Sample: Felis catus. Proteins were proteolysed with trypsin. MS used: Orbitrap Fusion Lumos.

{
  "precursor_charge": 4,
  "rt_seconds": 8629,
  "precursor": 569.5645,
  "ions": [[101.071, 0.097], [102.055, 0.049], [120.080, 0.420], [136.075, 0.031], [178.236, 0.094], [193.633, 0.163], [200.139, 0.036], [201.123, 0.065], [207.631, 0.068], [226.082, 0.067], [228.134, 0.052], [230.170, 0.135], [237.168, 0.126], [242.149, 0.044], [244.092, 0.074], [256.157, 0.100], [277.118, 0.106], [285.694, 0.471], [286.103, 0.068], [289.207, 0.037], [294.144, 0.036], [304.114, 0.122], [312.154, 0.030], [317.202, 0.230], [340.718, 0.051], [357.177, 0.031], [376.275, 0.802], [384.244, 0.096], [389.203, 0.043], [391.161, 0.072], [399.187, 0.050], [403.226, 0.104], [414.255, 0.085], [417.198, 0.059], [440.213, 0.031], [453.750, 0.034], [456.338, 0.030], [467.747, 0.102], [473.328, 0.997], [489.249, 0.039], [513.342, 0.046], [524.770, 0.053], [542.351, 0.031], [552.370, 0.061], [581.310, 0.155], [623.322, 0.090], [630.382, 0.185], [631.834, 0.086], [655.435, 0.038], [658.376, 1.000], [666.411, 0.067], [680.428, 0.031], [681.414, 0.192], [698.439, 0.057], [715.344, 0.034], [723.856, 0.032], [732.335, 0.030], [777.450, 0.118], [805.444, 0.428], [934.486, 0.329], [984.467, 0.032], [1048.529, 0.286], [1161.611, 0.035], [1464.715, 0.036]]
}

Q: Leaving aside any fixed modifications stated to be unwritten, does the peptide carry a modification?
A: Yes. Modification(s): a TMT 6/10/11-plex tag on the N-terminus and a TMT 6/10/11-plex tag on K16.

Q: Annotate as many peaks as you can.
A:
- y(1) +K(tmt), 376.275
- y(2) +P, 473.328
- y(2)^2, 237.168
- y(3)^2 +P, 285.694
- y(4) +Q, 698.439
- b(1) +(tmt)-S, 317.202
- b(2) +P, 414.255
- b(4) +PF, 658.376
- b(5) +F, 805.444
- b(6) +E, 934.486
- b(7) +N, 1048.529
- b(8) +L, 1161.611
- b(11) +TSD, 1464.715
- y(3)-H2O, 552.370
- y(4)-H2O, 680.428
- y(4)-NH3, 681.414
- a(1), 289.207
- a(4), 630.382
- a(5), 777.450
- internal NL-CO, 200.139
- internal EN-H2O, 226.082
- internal NL, 228.134
- internal IQ, 242.149
- internal EN, 244.092
- internal FE, 277.118
- internal TSD-H2O, 286.103
- internal TSD, 304.114
- internal ENL, 357.177
- internal FEN, 391.161
- internal LTSD, 417.198
- internal PPFF, 489.249
- internal PPFFEN, 732.335
- imm. Q, 101.071
- imm. E, 102.055
- imm. F, 120.080
- cleaved tag, 230.170

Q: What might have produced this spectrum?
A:
#1 (tmt)-SPPFFENLTSDIQPPK(tmt): confident, 99%

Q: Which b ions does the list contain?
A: b1, b2, b4, b5, b6, b7, b8 and b11.

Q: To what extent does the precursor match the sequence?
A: The calculated m/z comes out at 569.5648, for an error of -0.6 ppm.